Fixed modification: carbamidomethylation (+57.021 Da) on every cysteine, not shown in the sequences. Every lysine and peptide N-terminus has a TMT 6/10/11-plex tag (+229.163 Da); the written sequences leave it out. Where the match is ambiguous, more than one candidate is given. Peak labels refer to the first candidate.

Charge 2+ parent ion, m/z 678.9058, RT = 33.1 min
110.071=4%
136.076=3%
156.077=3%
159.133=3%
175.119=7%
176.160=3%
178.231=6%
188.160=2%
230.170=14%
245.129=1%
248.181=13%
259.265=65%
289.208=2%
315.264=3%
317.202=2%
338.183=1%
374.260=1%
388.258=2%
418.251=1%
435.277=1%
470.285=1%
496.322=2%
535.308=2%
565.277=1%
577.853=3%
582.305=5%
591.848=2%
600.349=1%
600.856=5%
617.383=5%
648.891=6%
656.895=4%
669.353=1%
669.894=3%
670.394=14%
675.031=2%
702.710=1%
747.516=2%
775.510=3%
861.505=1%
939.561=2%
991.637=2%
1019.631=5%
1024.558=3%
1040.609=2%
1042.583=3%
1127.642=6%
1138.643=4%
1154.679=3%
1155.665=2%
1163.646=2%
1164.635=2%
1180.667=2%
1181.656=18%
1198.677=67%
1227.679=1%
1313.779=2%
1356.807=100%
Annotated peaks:
Imm-Y	136.076
y1	175.119
intact tag	230.170
a1	289.208
b1	317.202
y2	338.183
b2	418.251
y5^2+	470.285
y4-NH3	565.277
y4	582.305
b6^2+	591.848
parent-NH3^2+	670.394
a3	747.516
b3	775.510
y5	939.561
a5	991.637
b5	1019.631
y6	1040.609
parent	1356.807
Best match: STKPFYR
Est. probability: 0.90
PTMs: only the fixed ones | Elemental formula: C58[13C]8H103N13[15N]2O15 | Monoisotopic mass: 1355.7967 Da | Error: +0.2 ppm | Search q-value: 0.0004 | Protein: Alanine racemase 1 (alr1, P10725) | Organism: Bacillus subtilis | Order not shown by the fragments: P4-F5

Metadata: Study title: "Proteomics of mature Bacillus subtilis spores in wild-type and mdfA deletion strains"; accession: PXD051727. Taxonomy: Bacillus subtilis PY79. Conditions of this sample: strain: PY79; material: mature spores; extract: high pH reversed-phase peptide fraction; fraction: 7. The digest was prepared with trypsin. The peptides were measured on Orbitrap Fusion.